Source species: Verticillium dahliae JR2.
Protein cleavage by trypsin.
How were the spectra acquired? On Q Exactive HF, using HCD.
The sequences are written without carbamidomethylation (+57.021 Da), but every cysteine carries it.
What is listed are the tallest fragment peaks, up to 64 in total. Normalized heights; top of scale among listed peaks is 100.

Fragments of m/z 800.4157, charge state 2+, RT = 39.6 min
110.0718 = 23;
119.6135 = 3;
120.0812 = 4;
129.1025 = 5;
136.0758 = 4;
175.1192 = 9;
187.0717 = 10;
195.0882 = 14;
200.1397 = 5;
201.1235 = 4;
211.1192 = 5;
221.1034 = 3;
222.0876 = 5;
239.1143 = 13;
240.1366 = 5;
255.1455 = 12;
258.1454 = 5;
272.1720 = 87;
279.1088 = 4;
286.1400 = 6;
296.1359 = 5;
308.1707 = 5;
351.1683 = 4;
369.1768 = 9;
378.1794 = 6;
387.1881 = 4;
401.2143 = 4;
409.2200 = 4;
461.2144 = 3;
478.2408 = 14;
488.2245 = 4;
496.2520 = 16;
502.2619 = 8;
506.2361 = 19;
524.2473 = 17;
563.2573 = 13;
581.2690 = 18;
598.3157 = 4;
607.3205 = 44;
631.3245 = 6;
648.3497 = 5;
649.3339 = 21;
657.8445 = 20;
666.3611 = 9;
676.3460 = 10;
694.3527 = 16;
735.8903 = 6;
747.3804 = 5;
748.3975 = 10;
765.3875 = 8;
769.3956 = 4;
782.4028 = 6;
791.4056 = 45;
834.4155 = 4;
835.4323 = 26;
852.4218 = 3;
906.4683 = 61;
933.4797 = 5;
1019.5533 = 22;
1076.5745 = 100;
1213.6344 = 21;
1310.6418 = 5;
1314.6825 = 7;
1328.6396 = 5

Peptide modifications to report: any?
None to report.

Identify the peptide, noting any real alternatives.
EGVTHGIASVFTEPR, confident, 99%

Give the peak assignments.
immonium H 110.07, immonium F 120.08, y1 175.12, b2 187.07, internal-HG 195.09, internal-VT 201.12, internal-TH-28 211.12, internal-TH-18 221.10, internal-TH 239.11, y2-17 255.15, a3 258.15, y2 272.17, b3 286.14, internal-THG 296.14, internal-HGI 308.17, b4-18 369.18, b4 387.19, y3 401.21, internal-THGI 409.22, a5 496.25, y4 502.26, b5-18 506.24, b5 524.25, b6-18 563.26, b6 581.27, y11-18^2+ 598.32, y11^2+ 607.32, y5-18 631.32, y5 649.33, y12^2+ 657.84, a7 666.36, b7-18 676.35, b7 694.35, y14^2+ 735.89, b8-18 747.38, y6 748.40, b8 765.39, parent-18^2+ 791.41, b9-18 834.42, y7 835.43, b9 852.42, y8 906.47, b10-18 933.48, y9 1019.55, y10 1076.57, y11 1213.63, b13-18 1310.64, y12 1314.68, b13 1328.64

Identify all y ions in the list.
y1, y2, y3, y4, y5, y6, y7, y8, y9, y10, y11, y12 and y14.

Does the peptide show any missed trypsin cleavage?
Zero missed sites.